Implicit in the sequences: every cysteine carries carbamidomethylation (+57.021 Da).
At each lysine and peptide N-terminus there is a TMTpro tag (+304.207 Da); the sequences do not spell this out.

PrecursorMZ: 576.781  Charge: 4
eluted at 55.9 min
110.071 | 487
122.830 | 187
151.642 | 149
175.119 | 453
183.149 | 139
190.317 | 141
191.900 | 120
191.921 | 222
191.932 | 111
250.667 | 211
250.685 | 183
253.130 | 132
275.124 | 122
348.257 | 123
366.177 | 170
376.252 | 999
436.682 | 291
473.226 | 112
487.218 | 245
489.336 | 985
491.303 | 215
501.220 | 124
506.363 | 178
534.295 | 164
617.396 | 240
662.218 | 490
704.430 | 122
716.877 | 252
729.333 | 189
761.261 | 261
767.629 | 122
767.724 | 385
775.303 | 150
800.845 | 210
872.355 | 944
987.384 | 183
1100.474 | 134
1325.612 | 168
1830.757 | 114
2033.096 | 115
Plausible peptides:
#1 ALQSPEHHIDPIY[+79.9663]EDR - 0.99
Molecular formula: C92[13C]7H152N25[15N]2O34P
Theoretical neutral mass: 2303.0908 Da
Share of listed intensity explained: 66%
Cleavages seen: 11 of 15
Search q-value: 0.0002
Organism: Mus musculus
What each peak is: 110.071 is Imm-H; 175.119 is y1; 275.124 is int(HH); 348.257 is a1; 366.177 is int(HID); 376.252 is b1; 436.682 is y6++; 489.336 is b2; 501.220 is int(PEHH); 534.295 is b7++; 617.396 is b3; 662.218 is y4; 704.430 is b4; 716.877 is b10++; 729.333 is int(PEHHID); 775.303 is y5; 800.845 is y12++; 872.355 is y6; 987.384 is y7; 1100.474 is y8

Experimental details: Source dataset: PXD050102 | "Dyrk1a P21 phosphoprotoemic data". Source species: Mus musculus. The sample: material: whole brain; time: postnatal day 21; extract: phosphopeptide immunoaffinity enrichment. The enzyme used for digestion was trypsin. Setup: Orbitrap Fusion, HCD.